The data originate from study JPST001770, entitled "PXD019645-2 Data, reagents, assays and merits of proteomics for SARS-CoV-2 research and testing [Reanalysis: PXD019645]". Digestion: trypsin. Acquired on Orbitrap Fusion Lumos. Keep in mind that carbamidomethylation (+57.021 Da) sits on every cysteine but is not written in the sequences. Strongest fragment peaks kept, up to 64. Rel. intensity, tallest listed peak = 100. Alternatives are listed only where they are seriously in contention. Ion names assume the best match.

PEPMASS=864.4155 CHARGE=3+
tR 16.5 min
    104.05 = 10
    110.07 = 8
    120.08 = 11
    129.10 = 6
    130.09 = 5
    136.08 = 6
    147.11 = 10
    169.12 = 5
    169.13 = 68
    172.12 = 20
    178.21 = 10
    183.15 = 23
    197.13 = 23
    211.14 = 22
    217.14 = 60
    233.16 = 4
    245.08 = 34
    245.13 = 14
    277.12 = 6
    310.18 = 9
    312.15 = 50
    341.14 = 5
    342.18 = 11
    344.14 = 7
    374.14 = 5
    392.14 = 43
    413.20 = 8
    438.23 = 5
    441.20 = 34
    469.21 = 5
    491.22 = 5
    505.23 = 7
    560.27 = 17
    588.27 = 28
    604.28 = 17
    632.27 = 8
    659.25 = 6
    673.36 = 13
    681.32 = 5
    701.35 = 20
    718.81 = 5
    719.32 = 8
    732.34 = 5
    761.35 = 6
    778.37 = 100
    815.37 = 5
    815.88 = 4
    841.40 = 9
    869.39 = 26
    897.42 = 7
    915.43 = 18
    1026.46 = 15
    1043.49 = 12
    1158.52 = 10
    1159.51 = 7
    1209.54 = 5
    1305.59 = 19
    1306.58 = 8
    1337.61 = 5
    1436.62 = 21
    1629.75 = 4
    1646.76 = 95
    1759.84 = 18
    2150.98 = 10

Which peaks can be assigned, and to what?
y1 (147.11), y2 (310.18), y3 (438.23), y5 (681.32), y6 (778.37), y7 (915.43), y8 (1043.49), y9 (1158.52), y10 (1305.59), y11 (1436.62), y13 (1646.76), y14 (1759.84), y17 (2150.98), b2 (245.13), b3 (342.18), y1-18 (129.10), y1-17 (130.09), y6-17 (761.35), y7-18 (897.42), y8-17 (1026.46), y13-17(2+) (815.37), a2 (217.14), internal-PV-28 (169.13), internal-LP-28 (183.15), internal-PV (197.13), internal-LP (211.14), internal-DE (245.08), internal-EF (277.12), internal-PVD (312.15), internal-PNE (341.14), internal-VDE (344.14), internal-DEF (392.14), internal-PVDE (441.20), internal-DEFL (505.23), internal-PVDEF (588.27), internal-PIMFD (604.28), internal-PVDEFL (701.35), internal-PIMFDQ (732.34), imm. M (104.05), imm. H (110.07), imm. F (120.08), imm. Y (136.08)

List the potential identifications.
  MLPVDEFLPIMFDQHPNEQYK	very strong, 99%

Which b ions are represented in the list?
b2 and b3.